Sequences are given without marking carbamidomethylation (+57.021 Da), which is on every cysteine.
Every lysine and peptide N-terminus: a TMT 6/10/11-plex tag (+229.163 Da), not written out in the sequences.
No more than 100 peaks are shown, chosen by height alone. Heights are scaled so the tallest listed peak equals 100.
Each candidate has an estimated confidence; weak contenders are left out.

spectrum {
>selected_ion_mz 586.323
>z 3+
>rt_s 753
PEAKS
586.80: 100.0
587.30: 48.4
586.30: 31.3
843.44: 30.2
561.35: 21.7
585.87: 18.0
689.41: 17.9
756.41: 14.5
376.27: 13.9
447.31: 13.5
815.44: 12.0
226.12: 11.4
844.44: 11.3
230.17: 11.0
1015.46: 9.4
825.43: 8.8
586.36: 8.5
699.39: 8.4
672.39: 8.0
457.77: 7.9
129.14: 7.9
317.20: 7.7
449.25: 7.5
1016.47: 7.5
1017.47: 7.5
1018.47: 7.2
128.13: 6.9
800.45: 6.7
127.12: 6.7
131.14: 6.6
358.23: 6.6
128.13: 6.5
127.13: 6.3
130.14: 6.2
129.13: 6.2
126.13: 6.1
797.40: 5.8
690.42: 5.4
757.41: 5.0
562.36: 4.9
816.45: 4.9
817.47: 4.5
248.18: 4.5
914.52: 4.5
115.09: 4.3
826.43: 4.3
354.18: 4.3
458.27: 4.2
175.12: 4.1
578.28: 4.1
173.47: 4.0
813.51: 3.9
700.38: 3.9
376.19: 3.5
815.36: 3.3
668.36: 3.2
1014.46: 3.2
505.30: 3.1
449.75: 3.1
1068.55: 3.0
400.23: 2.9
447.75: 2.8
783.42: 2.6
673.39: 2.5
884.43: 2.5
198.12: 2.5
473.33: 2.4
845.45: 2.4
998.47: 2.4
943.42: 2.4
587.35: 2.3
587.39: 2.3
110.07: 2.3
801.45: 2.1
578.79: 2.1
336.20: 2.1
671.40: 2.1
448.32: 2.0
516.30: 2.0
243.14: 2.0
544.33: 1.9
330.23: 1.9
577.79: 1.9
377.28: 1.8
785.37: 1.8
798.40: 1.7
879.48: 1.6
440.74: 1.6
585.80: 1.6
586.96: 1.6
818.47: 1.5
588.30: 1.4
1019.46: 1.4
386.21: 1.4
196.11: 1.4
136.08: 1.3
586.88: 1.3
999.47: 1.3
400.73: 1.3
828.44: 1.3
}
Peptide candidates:
1. SPGDIGSPQQNAK, probability 99%
Calculated monoisotopic mass: 1755.9521 Da | Cleavages seen: 9 of 12 | From protein: ADP-ribosylation factor GTPase-activating protein (CTHT_0054320, G0SBP6) | Residues: 532-544 | Neutral mass: 1755.947 Da
Fragment matches:
376.27,y1+ +K
447.31,y2+ +A
561.35,y3+ +N
689.41,y4+ +Q
817.47,y5+ +Q
914.52,y6+ +P
457.77,y6++
317.20,b1+ +S
699.39,b5+
756.41,b6+ +G
843.44,b7+ +S
1068.55,b9+ +PQ
544.33,y3-NH3+
671.40,y4-H2O+
672.39,y4-NH3+
800.45,y5-NH3+
400.73,y5-NH3++
449.25,y6-NH3++
825.43,b7-H2O+
815.44,a7+
198.12,int PQ-CO
226.12,int PQ
354.18,int PQQ
230.17,intact tag
126.13,reporter
127.12,reporter
127.13,reporter
128.13,reporter
128.13,reporter
129.13,reporter
129.14,reporter
130.14,reporter
131.14,reporter
377.28,y1+ isotope
448.32,y2+ isotope
449.75,y6-NH3++ isotope
458.27,y6++ isotope
562.36,y3+ isotope
673.39,y4-NH3+ isotope
690.42,y4+ isotope
700.38,b5+ isotope
757.41,b6+ isotope
801.45,y5-NH3+ isotope
816.45,a7+ isotope
818.47,y5+ isotope
826.43,b7-H2O+ isotope
844.44,b7+ isotope
845.45,b7+ 2nd isotope
Likely interfering peptide: QFYESNR, 2+, precursor 586.80. Ions: y1+ 175.12, y3+ 376.19, b2+ 505.30, b3+ 668.36, b4+ 797.40, y6+ 815.36, b5+ 884.43, b6+ 998.47

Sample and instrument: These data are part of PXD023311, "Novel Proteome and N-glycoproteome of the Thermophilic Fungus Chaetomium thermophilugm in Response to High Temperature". Organism: Thermochaetoides thermophila. Sample conditions: strain: CGMCC 3.17990; material: mycelium; medium: CCM medium; time: 3 days growth; temperature: 30, 50 and 55 °C mixed in one TMT set; fraction: 18. The proteins underwent trypsin digestion. Measured on Q Exactive Plus (HCD).